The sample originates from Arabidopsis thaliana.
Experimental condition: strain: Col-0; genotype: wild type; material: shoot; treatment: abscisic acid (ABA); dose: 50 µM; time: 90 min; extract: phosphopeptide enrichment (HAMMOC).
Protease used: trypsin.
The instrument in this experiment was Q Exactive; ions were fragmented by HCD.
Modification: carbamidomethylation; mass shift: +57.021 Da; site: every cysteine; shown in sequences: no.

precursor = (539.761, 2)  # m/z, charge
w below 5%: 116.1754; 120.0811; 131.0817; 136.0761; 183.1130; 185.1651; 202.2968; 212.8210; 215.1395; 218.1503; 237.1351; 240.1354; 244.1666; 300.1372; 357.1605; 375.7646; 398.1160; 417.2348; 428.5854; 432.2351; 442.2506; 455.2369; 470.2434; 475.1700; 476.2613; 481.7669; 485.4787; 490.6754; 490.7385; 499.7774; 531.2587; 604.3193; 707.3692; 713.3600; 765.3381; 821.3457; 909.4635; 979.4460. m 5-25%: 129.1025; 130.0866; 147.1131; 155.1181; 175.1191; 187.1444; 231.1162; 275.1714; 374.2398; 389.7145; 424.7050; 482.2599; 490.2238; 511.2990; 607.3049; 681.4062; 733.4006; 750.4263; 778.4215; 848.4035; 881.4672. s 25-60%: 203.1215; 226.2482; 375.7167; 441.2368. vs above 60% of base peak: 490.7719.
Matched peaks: [(129.1025, "y1-H2O"), (130.0866, "y1-NH3"), (147.1131, "y1"), (203.1215, "a2"), (218.1503, "y2"), (231.1162, "b2"), (237.1351, "int HV"), (275.1714, "y3"), (300.1372, "b3-H3PO4"), (357.1605, "b4-H3PO4"), (374.2398, "y4"), (375.7167, "y8-H3PO4^2+"), (398.1160, "b3"), (424.7050, "y8^2+"), (441.2368, "y9-H3PO4^2+"), (470.2434, "b5-H3PO4"), (475.1700, "int S[+79.9663]GIH"), (490.2238, "y9^2+"), (490.7719, "prec-H3PO4^2+"), (511.2990, "y5"), (607.3049, "b6-H3PO4"), (681.4062, "y7"), (750.4263, "y8-H3PO4"), (848.4035, "y8"), (881.4672, "y9-H3PO4"), (979.4460, "y9")]
Leading candidate: VMS[+79.9663]GIHVGAK 99%
Modifications: phosphorylation on S3 | Formula: C43H76N13O15PS | Calculated mass: 1077.5042 Da | Backbone bonds with an ion: 8 of 9 | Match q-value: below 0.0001 | Observed mass: 1077.507 Da | Residues whose order the peaks leave open: G4-I5